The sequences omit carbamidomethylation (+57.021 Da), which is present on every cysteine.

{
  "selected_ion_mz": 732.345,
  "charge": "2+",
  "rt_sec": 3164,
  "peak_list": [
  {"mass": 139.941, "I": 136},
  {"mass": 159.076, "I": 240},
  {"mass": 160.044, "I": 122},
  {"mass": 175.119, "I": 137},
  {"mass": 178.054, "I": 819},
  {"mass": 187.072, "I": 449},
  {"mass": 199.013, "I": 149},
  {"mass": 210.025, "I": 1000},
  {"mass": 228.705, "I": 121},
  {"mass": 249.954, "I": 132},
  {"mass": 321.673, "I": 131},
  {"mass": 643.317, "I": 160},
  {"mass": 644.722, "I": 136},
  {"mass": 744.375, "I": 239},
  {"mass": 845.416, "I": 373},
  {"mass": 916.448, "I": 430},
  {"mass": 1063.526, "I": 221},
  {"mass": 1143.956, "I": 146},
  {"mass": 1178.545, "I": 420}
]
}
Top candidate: DAVDFATTSFYAR
Reliability: 0.99
Modified residues: none
Observed mass: 1462.675 Da
Peak labels:
159.076 → a2
175.119 → y1
187.072 → b2
643.317 → y5
744.375 → y6
845.416 → y7
916.448 → y8
1063.526 → y9
1178.545 → y10

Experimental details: Enzymatic digestion was performed using trypsin. Spectra from Q Exactive, fragmentation method HCD.